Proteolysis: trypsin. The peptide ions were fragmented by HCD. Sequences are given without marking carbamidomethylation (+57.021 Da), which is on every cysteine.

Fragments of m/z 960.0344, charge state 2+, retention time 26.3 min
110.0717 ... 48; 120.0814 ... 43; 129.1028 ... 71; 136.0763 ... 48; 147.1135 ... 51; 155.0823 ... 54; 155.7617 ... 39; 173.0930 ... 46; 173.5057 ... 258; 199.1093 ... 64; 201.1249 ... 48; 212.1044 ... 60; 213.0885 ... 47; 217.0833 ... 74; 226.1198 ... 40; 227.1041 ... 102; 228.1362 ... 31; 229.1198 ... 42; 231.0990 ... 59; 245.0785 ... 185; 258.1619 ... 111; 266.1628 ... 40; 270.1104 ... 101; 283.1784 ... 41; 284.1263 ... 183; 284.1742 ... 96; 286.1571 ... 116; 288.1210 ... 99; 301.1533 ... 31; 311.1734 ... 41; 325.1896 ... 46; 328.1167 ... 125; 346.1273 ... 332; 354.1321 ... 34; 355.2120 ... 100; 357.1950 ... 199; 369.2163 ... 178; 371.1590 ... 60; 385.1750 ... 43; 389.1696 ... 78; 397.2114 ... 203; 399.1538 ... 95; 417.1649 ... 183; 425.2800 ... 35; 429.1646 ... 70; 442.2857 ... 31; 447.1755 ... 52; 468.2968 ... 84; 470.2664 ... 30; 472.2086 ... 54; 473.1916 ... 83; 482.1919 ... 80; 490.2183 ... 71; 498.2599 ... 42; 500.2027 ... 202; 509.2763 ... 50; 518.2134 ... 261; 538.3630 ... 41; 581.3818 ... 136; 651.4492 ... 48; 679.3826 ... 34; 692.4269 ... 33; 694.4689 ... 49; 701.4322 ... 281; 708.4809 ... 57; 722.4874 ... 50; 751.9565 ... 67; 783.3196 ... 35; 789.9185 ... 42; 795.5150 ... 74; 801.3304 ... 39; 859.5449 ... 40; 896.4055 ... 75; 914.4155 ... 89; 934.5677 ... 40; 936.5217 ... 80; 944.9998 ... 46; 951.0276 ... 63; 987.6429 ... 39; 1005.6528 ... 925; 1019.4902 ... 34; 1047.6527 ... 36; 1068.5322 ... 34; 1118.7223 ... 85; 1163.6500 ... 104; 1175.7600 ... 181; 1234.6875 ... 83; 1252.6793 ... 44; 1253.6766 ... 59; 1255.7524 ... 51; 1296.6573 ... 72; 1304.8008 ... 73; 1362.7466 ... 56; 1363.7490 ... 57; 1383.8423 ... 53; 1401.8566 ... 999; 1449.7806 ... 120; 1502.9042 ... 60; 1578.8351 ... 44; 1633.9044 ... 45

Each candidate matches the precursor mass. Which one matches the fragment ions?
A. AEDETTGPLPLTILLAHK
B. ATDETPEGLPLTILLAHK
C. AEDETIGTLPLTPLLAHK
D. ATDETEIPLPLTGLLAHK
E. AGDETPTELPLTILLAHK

B (ATDETPEGLPLTILLAHK). Per candidate, the matched b and y ions number 11 for A, 20 for B, 5 for C, 13 for D and 11 for E.

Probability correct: 0.99
Peak assignments: {"y13": 1401.8566, "y9": 1005.6528, "internal-TDE": 346.1273, "y13(2+)": 701.4322, "b5": 518.2134, "internal-PEGL": 397.2114, "b5-18": 500.2027, "internal-DE": 245.0785, "b4": 417.1649, "internal-PEG": 284.1263, "y11": 1175.7600, "y5": 581.3818, "internal-TDE-18": 328.1167, "internal-PE": 227.1041, "b3-18": 270.1104, "y3": 355.2120, "b3": 288.1210, "y2": 284.1742, "b4-18": 399.1538, "b9": 914.4155, "y4": 468.2968, "a4": 389.1696, "b9-18": 896.4055, "y7": 795.5150, "internal-TD": 217.0833, "y12": 1304.8008, "a5": 490.2183, "y1-18": 129.1028, "y14(2+)": 751.9565, "internal-TP": 199.1093, "prec-18(2+)": 951.0276, "y14": 1502.9042, "internal-ET": 231.0990, "b2-18": 155.0823, "y13-18": 1383.8423, "internal-TDET": 447.1755, "y1": 147.1135, "y6": 694.4689, "H immonium": 110.0717, "internal-PLTILL": 651.4492, "internal-ET-18": 213.0885, "b2": 173.0930, "internal-TPEG": 385.1750, "internal-PLTIL": 538.3630, "y2-18": 266.1628, "b8": 801.3304, "y9-18": 987.6429, "b8-18": 783.3196, "internal-LPLT": 425.2800, "y13-18(2+)": 692.4269}